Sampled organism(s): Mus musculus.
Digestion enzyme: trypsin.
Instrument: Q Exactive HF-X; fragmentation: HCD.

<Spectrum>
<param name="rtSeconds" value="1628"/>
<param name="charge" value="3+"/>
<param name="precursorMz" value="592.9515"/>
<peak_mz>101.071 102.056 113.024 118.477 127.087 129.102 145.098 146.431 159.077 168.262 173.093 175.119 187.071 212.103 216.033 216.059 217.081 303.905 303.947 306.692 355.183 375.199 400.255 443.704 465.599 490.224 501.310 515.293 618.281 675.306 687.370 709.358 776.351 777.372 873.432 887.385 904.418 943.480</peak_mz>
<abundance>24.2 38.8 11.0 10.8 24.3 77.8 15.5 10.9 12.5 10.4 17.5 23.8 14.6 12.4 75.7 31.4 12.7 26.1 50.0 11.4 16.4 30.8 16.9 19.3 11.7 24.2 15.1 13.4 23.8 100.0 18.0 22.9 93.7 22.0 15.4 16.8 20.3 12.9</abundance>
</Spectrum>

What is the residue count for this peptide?
The peptide is 17 residues long.

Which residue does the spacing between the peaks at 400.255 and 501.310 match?
Difference 101.055, in line with threonine (T) (residue mass 101.048).

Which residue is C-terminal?
It is arginine (R).

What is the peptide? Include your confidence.
ATKVTADGEQTGQDAER (prob. 99%)

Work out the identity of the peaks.
imm. Q 101.071
imm. E 102.056
a2 145.098
internal TG 159.077
b2 173.093
y1 175.119
internal AD 187.071
y3 375.199
b4 400.255
y8-H2O++ 443.704
y4 490.224
b5 501.310
y5 618.281
y6 675.306
b7 687.370
y7 776.351
b9 873.432
y8-NH3 887.385
y8 904.418